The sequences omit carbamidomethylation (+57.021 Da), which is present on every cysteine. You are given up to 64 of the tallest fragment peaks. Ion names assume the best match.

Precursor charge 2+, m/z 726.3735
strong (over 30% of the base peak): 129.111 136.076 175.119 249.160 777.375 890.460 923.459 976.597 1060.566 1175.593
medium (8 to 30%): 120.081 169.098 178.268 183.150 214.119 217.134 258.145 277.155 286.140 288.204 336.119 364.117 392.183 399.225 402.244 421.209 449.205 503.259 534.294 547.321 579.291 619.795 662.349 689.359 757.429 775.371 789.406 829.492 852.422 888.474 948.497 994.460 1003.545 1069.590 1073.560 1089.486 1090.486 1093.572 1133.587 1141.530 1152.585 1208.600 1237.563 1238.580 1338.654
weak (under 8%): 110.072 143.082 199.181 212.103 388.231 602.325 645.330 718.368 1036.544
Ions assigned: y1 (175.119); y5 (547.321); y6 (662.349); y7 (777.375); y8 (890.460); y9 (1003.545); y10 (1060.566); y11 (1175.593); y12 (1338.654); b2 (277.155); b3 (392.183); b4 (449.205); y11-H2O++ (579.291); a2 (249.160); a4 (421.209); int. DGL (286.140); int. YDG (336.119); int. DGLL (399.225); imm. Y (136.076)
Shortlist:
  LYDGLLDDATTVR	99%
PTMs: none | Theoretical neutral mass: 1450.7304 Da | Precursor error: +1.4 ppm | Intensity explained: 49% | Backbone bonds with an ion: 9 of 12 | Order not fixed by the main ion series: A9-V12

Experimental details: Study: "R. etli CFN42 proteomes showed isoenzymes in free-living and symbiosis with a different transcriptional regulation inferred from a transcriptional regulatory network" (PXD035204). Sample source (organism): Rhizobium etli CFN 42. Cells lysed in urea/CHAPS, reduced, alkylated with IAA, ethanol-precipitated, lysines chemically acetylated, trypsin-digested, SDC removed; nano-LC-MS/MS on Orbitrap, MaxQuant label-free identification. The sample: strain: CFN42; material: free-living cells; setting: free-living culture; time: 6 h growth; medium: minimal medium with ammonium chloride and succinate. The peptides come from proteins digested with trypsin. Peptides were fragmented with HCD and the spectra were recorded on LTQ.